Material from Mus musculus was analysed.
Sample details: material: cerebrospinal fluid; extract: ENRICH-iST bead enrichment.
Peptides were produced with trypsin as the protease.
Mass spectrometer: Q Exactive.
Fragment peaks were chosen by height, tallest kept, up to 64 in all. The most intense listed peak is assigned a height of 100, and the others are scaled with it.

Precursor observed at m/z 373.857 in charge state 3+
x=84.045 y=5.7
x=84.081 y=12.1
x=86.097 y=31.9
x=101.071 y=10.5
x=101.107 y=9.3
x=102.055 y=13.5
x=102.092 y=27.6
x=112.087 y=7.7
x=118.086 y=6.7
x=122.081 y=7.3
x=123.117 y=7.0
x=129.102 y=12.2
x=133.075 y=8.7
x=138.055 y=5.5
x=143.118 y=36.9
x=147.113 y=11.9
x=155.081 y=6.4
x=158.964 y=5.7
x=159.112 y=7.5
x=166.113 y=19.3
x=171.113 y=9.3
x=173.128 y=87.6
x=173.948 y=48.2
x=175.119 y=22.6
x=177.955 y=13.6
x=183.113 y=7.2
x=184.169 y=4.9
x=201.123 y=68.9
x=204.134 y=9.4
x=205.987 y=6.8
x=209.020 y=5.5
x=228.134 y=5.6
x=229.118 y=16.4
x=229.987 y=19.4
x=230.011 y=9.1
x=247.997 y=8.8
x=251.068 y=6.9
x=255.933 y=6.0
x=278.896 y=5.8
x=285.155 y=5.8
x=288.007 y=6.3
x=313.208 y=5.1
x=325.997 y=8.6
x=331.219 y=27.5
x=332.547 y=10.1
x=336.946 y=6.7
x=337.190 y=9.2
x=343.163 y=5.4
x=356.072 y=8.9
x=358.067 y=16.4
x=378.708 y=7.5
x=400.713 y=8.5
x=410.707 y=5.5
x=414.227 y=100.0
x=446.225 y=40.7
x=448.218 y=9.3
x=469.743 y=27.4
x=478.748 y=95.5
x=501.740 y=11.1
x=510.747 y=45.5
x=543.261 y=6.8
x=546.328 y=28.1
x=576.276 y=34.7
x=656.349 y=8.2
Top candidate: VEAM[Oxidation]LNDRR (confidence 0.99)
Modifications: oxidation on M4
Elemental formula: C44H78N16O16S
Calculated mass: 1118.5502 Da
Matched intensity: 48%
Backbone bonds with an ion: 6 of 8
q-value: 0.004
Precursor neutral mass: 1118.549 Da
Peak assignments: imm E-H2O = 84.05; imm L/I = 86.10; imm E = 102.06; imm R-NH3 = 112.09; y2²⁺ = 166.11; y1 = 175.12; a2 = 201.12; b2 = 229.12; y2-H2O = 313.21; y2 = 331.22; y5²⁺ = 337.19; int(LND) = 343.16; y6-CH4SO²⁺ = 378.71; y6²⁺ = 410.71; y7-CH4SO²⁺ = 414.23; y7²⁺ = 446.23; y8-CH4SO²⁺ = 478.75; y8-H2O²⁺ = 501.74; y8²⁺ = 510.75; y4-NH3 = 543.26; y5-NH3 = 656.35